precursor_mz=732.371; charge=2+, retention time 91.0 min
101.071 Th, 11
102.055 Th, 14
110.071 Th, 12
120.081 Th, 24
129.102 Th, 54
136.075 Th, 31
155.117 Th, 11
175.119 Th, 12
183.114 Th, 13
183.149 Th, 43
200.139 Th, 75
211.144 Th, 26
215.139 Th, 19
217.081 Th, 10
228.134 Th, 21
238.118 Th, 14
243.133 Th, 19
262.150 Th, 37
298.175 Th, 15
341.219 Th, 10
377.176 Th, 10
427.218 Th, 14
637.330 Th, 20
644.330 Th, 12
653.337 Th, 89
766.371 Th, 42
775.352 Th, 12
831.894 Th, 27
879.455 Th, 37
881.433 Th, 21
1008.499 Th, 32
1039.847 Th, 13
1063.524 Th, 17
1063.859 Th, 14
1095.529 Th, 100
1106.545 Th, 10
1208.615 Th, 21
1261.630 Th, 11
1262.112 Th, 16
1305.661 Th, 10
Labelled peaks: imm(E) 102.055; imm(F) 120.081; y(1) 175.119; PL-CO internal 183.149; PL internal 211.144; EI-CO internal 215.139; SE internal 217.081; a(3) 228.134; b(3)-H2O 238.118; EI internal 243.133; y(2) 262.150; SPL internal 298.175; y(3) 377.176; PLSE internal 427.218; y(5) 637.330; y(11)-H2O 2+ 644.330; y(11) 2+ 653.337; y(6) 766.371; y(7) 879.455; y(8) 1008.499; y(9) 1095.529; y(10) 1208.615; y(11) 1305.661
Sequence: ASPLSEIEFLDSR
P(correct): 99%
Modified residues: none
Chemical formula: C64H102N16O23
Calculated monoisotopic mass: 1462.7304 Da
Share of listed intensity explained: 64%
Cleavages seen: 10 of 12
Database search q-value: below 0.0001
Order not fixed by the main ion series: A1-S2, F9-L10

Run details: Recorded for this sample: material: tempeh; extract: SDS lysate, S-Trap tryptic peptides. Cleaved with trypsin. Spectra were recorded on Orbitrap Exploris 480 using HCD fragmentation.